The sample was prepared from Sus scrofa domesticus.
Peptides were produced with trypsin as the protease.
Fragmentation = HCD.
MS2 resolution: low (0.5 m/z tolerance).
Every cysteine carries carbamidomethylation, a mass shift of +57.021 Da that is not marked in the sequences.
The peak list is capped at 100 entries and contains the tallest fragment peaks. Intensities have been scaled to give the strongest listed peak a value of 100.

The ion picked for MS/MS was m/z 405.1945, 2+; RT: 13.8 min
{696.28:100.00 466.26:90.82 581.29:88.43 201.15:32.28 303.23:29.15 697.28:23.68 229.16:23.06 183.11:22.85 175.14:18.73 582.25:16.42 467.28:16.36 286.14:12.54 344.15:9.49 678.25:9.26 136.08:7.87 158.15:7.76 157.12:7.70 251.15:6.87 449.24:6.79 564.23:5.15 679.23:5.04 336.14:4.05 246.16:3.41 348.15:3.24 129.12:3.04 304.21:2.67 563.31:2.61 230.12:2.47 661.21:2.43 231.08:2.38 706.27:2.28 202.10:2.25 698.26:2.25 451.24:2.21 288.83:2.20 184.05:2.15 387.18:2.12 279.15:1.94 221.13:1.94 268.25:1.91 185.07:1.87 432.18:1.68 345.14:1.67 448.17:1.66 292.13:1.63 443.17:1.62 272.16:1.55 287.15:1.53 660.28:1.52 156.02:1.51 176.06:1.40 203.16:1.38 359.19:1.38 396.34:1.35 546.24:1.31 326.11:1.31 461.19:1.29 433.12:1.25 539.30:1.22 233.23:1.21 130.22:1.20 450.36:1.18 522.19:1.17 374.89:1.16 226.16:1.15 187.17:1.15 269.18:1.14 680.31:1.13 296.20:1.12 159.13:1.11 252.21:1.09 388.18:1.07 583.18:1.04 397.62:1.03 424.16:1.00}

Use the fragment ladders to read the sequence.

Precursor at m/z 405.1945 and 2+, hence neutral mass 808.374 Da.

y series, read from the C-terminus, beginning at water plus a proton (19.018):
y1 175.14: +156.12 = R
y2 246.16: +71.02 = A
y3 303.23: +57.07 = G
y4 466.26: +163.03 = Y
y5 581.29: +115.03 = D
y6 696.28: +114.99 = D
Mass difference, last y ion to MH+: 113.10 = L/I

b-ion series, N-terminus onward, starting at 1.007 (a proton):
b2 229.16: +228.15 = possibly D + L/I, or E + V, or M + P, or N + N
b3 344.15: +114.99 = D

The peptide in the match is LDDYGAR, at 808.372 Da by calculation. The ladders do not distinguish L from I.

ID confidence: very high
Assignments:
ion	m/z
Imm-Y	136.08
y_1-H2O	157.12
y_1-NH3	158.15
y_1	175.14
a_2	201.15
b_2	229.16
y_2	246.16
y_3-NH3	286.14
y_3	303.23
b_3	344.15
y_4-NH3	449.24
y_4-NH3 M+1	450.36
y_4	466.26
y_4 M+1	467.28
y_5-H2O	563.31
y_5	581.29
y_5 M+1	582.25
y_6-H2O	678.25
y_6	696.28
y_6 M+1	697.28